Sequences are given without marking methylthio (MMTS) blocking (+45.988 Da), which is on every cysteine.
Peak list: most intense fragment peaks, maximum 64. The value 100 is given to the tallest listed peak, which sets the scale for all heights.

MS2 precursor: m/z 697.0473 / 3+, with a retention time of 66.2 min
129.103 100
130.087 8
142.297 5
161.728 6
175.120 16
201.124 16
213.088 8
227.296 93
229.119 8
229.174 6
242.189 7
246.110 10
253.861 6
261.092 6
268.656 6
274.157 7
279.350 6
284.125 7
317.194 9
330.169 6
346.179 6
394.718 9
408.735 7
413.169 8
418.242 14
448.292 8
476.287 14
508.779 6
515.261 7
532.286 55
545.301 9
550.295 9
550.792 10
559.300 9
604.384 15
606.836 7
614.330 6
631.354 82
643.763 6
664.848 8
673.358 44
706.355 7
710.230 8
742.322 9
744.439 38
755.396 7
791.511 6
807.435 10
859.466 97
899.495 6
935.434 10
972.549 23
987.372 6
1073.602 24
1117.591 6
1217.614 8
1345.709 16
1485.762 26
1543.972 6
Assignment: KYALKPDAETLDIVNTAAR
Match probability: 0.99
Modified residues: none | Error: -0.7 ppm | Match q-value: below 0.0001 | Neutral mass: 2088.120 Da | Stretches of unproven order: K1-Y2, A3-L4, P6-D7, A8-E9
Fragment matches:
129.103 100 n/a
130.087 8 n/a
142.297 5 n/a
161.728 6 n/a
175.120 16 y1
201.124 16 int(LD-CO)
213.088 8 int(PD)
227.296 93 n/a
229.119 8 int(LD)
229.174 6 n/a
242.189 7 int(LK)
246.110 10 n/a
253.861 6 n/a
261.092 6 n/a
268.656 6 n/a
274.157 7 b2-H2O
279.350 6 n/a
284.125 7 int(PDA)
317.194 9 y3
330.169 6 int(TLD)
346.179 6 b3-NH3
394.718 9 n/a
408.735 7 b7++
413.169 8 int(PDAE)
418.242 14 y4
448.292 8 a4
476.287 14 b4
508.779 6 b9++
515.261 7 y5-NH3
532.286 55 y5
545.301 9 n/a
550.295 9 b10-H2O++
550.792 10 b10-NH3++
559.300 9 b10++
604.384 15 b5
606.836 7 b11-H2O++
614.330 6 y6-NH3
631.354 82 y6
643.763 6 n/a
664.848 8 b12-NH3++
673.358 44 b12++
706.355 7 n/a
710.230 8 n/a
742.322 9 n/a
744.439 38 y7
755.396 7 n/a
791.511 6 n/a
807.435 10 y15++
859.466 97 y8
899.495 6 y17++
935.434 10 n/a
972.549 23 y9
987.372 6 n/a
1073.602 24 y10
1117.591 6 b10
1217.614 8 n/a
1345.709 16 b12
1485.762 26 y14
1543.972 6 n/a

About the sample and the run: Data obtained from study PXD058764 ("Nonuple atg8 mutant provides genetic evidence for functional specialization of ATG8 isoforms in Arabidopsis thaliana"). The sample was prepared from Arabidopsis thaliana. Seedlings in ½ MS or nitrogen-free ½ MS overnight, 50 µM biotin 1 h; streptavidin pull-down, on-bead trypsin digestion; nanoLC C18 120 min gradient, Orbitrap Exploris 480 DDA with FAIMS (CV −45/−60/−75 V). Experimental condition: strain: Col-0; material: seedlings, 7-day-old; extract: streptavidin pull-down of biotinylated proteins, on-bead trypsin digest. Enzyme: trypsin. MS/MS on Orbitrap Exploris 480, fragmentation by HCD.